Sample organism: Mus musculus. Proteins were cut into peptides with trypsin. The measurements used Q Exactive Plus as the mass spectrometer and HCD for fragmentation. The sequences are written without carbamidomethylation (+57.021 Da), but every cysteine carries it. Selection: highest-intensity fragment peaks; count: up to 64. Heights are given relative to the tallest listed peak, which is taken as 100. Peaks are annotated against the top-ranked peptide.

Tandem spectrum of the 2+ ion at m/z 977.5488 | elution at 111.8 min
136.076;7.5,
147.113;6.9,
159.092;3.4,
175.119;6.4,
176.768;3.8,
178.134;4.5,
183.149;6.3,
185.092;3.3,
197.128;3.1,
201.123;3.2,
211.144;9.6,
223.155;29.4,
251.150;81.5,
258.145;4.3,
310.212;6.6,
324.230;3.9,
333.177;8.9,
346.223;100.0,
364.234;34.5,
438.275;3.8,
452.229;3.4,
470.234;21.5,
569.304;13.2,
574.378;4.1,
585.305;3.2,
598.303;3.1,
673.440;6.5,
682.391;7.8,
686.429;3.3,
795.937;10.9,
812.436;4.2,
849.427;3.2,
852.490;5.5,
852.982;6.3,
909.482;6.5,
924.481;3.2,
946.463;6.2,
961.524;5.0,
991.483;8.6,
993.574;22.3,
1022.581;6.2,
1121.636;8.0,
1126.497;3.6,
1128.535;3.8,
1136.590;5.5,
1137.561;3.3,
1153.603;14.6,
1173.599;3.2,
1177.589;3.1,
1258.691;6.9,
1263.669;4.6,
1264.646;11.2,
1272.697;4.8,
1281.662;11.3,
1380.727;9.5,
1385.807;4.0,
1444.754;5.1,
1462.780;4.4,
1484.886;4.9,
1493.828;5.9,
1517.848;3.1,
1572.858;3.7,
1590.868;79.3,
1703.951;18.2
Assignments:
y1 147.113
y3 333.177
y4 470.234
y5 569.304
y6 682.391
y9 993.574
y10 1153.603
y11 1281.662
y12 1380.727
y13 1493.828
y14 1590.868
y14++ 795.937
y15 1703.951
b2 251.150
b3 364.234
b6 673.440
b8 961.524
b12 1385.807
y2-H2O 258.145
y4-H2O 452.229
y11-NH3 1264.646
y14-H2O 1572.858
b3-H2O 346.223
a2 223.155
internal LP-CO 183.149
internal LP 211.144
internal PLV 310.212
internal LLP 324.230
internal PLVQC 598.303
Top hit: HLLPLVQCPTLIVHGEK - 99%
Molecular formula: C89H148N24O23S
Error: -2.0 ppm
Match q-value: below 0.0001
From protein: Serine hydrolase BPHL (Bphl, Q8R164)
Protein's organism: Mus musculus